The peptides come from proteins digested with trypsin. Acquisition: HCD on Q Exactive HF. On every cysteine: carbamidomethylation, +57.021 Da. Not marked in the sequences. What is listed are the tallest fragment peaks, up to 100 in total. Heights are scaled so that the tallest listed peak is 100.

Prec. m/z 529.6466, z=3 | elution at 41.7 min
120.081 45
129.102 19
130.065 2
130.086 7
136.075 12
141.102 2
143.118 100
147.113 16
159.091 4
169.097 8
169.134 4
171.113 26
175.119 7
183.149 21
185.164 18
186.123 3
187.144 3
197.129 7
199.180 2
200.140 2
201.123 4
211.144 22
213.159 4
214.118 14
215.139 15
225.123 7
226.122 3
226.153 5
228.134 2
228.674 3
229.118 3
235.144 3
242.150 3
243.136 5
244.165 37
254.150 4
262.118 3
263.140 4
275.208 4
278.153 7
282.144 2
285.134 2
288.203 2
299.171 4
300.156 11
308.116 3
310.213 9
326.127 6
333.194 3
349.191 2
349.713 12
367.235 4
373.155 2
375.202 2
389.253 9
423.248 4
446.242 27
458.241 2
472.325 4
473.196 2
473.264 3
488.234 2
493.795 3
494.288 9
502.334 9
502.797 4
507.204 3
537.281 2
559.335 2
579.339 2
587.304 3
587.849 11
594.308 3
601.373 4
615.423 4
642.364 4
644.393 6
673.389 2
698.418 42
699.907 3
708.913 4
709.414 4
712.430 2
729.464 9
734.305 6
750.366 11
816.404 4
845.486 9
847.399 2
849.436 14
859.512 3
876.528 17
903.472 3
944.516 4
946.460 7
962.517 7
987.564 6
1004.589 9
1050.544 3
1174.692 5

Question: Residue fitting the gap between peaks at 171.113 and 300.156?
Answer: The step is 129.043; glutamate (E) has residue mass 129.043 and matches it.

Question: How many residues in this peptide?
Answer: Length: 14 residues.

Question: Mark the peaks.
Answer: imm F = 120.08 | y1-H2O = 129.10 | y1-NH3 = 130.09 | a2 = 143.12 | y1 = 147.11 | b2 = 171.11 | y2 = 275.21 | b3-H2O = 282.14 | int. GLQ = 299.17 | b3 = 300.16 | int. FNI = 375.20 | y3 = 389.25 | int. GLQF = 446.24 | y8-NH3^2 = 494.29 | y4 = 502.33 | y8^2 = 502.80 | y9^2 = 559.34 | y10-NH3^2 = 579.34 | y10^2 = 587.85 | y5 = 615.42 | y11^2 = 644.39 | y12-H2O^2 = 699.91 | y12^2 = 708.91 | y12^2 13C = 709.41 | y6-NH3 = 712.43 | y6 = 729.46 | y7 = 876.53 | y8-NH3 = 987.56 | y8 = 1004.59 | y10 = 1174.69

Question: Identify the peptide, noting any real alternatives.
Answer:
- GIELGLQFNIINKK, 99%

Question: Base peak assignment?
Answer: What appears at m/z 143.118 is a2, namely the first 2 residues (GI), charge 1+, minus CO.